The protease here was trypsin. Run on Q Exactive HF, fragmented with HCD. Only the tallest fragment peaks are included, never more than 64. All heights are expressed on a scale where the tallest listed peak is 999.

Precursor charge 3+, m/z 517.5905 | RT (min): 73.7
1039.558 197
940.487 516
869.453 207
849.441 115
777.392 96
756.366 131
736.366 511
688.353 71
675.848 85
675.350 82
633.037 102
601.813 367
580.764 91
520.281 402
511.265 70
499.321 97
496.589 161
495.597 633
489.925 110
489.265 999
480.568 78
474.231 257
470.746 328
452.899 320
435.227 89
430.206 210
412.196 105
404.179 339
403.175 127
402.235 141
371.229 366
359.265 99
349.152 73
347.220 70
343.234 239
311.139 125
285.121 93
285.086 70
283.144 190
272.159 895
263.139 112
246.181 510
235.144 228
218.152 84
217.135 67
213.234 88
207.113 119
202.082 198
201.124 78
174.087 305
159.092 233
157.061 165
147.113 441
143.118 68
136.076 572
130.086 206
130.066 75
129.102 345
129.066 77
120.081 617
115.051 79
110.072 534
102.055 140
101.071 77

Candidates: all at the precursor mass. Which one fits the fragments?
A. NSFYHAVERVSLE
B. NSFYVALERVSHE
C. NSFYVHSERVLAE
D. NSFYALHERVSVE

Option: B; peptide: NSFYVALERVSHE. The counts of b and y ions that match are 6 for A, 12 for B, 8 for C and 6 for D.

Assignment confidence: 0.99
Interpreted peaks: imm F (120.081); imm Y (136.076); imm H (110.072); y8 (940.487); y9++ (520.281); y10++ (601.813); y8++ (470.746); a2 (174.087); y7 (869.453); b2 (202.082); y9 (1039.558); imm E (102.055); y6 (756.366); b7-H2O (777.392); y2 (285.121); y7++ (435.227); y11++ M+1 (675.848); y11++ (675.350); b3 (349.152)